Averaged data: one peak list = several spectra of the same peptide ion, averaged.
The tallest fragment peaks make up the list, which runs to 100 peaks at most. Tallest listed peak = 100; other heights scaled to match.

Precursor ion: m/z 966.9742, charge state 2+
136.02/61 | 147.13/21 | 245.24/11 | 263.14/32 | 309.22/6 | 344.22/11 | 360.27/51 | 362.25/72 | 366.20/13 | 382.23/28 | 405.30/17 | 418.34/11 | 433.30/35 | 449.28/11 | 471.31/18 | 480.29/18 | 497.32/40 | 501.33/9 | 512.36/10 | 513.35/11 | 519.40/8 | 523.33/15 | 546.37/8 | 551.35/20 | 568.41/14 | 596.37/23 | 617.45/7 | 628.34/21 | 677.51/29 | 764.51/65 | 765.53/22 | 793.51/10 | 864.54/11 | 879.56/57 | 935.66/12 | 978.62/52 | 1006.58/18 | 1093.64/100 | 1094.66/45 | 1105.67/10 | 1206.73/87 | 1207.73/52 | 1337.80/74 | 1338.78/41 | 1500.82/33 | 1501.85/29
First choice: VDFAYMLDVDSLGFNVK [confident, 99%]
Modifications: none
Elemental formula: C89H133N19O27S
Explained intensity: 74%
Order taken from the database: V1-F3, L12-F14, N15-V16
Ion assignments: 147.13 y1; 360.27 y3; 677.51 y6; 764.51 y7; 879.56 y8; 978.62 y9; 1093.64 y10; 1206.73 y11; 1337.80 y12; 1500.82 y13; 362.25 b3; 433.30 b4; 596.37 b5; 546.37 y5-H2O; 344.22 b3-H2O; 405.30 a4; 568.41 a5; 136.02 imm. Y; 765.53 y7+i; 1094.66 y10+i; 1207.73 y11+i; 1338.78 y12+i; 1501.85 y13+i

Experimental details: The material is from Zea mays. Fragmented by HCD. The fragment scans are low resolution (about ±0.5 m/z).